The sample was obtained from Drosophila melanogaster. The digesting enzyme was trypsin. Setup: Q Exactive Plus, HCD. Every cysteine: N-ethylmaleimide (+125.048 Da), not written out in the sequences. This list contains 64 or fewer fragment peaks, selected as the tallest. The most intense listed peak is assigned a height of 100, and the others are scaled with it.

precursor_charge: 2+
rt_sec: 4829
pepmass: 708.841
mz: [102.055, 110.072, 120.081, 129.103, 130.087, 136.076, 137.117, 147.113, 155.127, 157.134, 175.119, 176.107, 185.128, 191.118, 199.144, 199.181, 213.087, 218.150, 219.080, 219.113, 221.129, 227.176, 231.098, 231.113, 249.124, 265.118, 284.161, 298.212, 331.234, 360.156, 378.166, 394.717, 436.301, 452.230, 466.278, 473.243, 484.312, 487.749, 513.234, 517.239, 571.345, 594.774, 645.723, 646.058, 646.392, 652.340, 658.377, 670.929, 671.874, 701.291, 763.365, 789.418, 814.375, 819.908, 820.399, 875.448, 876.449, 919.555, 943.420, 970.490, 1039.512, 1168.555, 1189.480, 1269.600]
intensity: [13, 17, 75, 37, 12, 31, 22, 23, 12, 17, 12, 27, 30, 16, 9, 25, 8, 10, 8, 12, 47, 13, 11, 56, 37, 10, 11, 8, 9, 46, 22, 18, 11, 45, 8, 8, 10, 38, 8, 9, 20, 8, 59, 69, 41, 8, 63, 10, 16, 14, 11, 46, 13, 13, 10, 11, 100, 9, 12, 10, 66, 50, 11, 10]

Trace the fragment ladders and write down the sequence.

The precursor's neutral mass is 1415.667 Da, given m/z 708.841 and charge 2+.

y ladder (C-terminus first), start = water + proton (19.018):
y1 185.128: +166.110 = R(+10.01)
y2 298.212: +113.084 = L/I
y4 484.312: +186.100 = tentatively S + V, order unknown
y5 571.345: +87.033 = S
y6 658.377: +87.032 = S
y7 789.418: +131.041 = M
y8 876.449: +87.031 = S
y9 1039.512: +163.063 = Y
y10 1168.555: +129.043 = E
y11 1269.600: +101.045 = T
Beyond the last y ion, up to the whole peptide (MH+): 147.07 = F

Series: b; read from: N-terminus; start: a proton (1.007):
b2 249.124: +248.117 = tentatively F + T, order unknown
b3 378.166: +129.042 = E

What the steps support is FTEYSMSS[186.100]LR[+10.0083]; they leave the rest open. Mass does not tell L from I, so L stands for either.

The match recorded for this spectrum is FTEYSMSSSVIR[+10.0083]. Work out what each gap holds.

- SV: calculated 186.100, observed 186.100
The whole peptide comes to 1415.663 Da, against 1415.667 measured.

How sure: very high
Matched peaks: 876.449 y8+; 120.081 imm(F); 1039.512 y9+; 658.377 y6+; 231.113 b2-H2O+; 1168.555 y10+; 221.129 a2+; 789.418 y7+; 360.156 b3-H2O+; 249.124 b2+; 136.076 imm(Y); 185.128 y1+; 378.166 b3+; 571.345 y5+; 102.055 imm(E); 231.098 int. TE; 484.312 y4+; 1269.600 y11+; 298.212 y2+; 213.087 int. TE-H2O; 219.080 int. SM